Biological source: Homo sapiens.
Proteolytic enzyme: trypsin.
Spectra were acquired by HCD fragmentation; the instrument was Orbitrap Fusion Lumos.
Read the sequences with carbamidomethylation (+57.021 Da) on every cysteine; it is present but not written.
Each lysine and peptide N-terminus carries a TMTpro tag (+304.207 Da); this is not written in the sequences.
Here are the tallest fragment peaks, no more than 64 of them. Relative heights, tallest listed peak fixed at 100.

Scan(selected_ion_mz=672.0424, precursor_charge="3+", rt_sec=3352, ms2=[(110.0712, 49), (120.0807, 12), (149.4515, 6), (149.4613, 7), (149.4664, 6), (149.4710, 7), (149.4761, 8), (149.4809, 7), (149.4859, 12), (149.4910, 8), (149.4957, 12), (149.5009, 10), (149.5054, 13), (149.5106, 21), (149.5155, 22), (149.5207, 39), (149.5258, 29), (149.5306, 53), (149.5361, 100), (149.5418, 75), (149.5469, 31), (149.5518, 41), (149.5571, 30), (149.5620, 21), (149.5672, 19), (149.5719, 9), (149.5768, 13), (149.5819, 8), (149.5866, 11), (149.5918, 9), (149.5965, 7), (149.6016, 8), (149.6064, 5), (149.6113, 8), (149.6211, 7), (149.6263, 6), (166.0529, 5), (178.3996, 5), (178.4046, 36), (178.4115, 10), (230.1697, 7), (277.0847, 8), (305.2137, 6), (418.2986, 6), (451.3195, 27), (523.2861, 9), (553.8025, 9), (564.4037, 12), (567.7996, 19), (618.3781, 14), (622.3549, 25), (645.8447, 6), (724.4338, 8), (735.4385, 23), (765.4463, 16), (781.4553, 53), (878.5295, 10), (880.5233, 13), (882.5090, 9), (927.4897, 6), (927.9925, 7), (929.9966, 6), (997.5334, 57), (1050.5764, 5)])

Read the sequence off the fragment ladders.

For precursor m/z 672.0424 and charge 3+: neutral mass 2013.105 Da.

y series, read from the C-terminus, beginning at water plus a proton (19.018):
y1 451.3195: +432.3017 = K(+304.21)
y2 564.4037: +113.0842 = L/I
y3 724.4338: +160.0301 = C(+57.02)
y4 781.4553: +57.0215 = G
y5 880.5233: +99.0680 = V
What remains between the final y ion and the whole peptide (MH+)? 1133.59 = a gap of unknown composition

b series read N-terminus first; origin at a proton (1.007):
b2 523.2861: +522.2788 = a gap that fits A + M(+15.99), or M + S, after taking off the terminal +304.21 (order open)
b3 622.3549: +99.0688 = V
b4 735.4385: +113.0836 = L/I
b5 882.5090: +147.0705 = F
b6 997.5334: +115.0244 = D

Across the two ladders, b 997.5334 to the complement of y 880.5233: 137.06 = H

Combined: [gap 522.2788]VLFDHVGCLK. These steps give only the mass of each gap. Each L may be isoleucine.

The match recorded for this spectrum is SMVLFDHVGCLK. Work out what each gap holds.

522.2788: [TMTpro]-SM, 522.280 by calculation
Its calculated mass is 2013.104 Da, and the precursor gives 2013.105.

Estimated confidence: 99%
Fragment assignments:
* 997.5334 = b6
* 781.4553 = y4
* 110.0712 = imm. H
* 451.3195 = y1
* 622.3549 = b3
* 735.4385 = b4
* 567.7996 = b7^2
* 880.5233 = y5
* 564.4037 = y2
* 120.0807 = imm. F
* 882.5090 = b5
* 523.2861 = b2
* 724.4338 = y3
* 645.8447 = b9^2
* 305.2137 = tag ion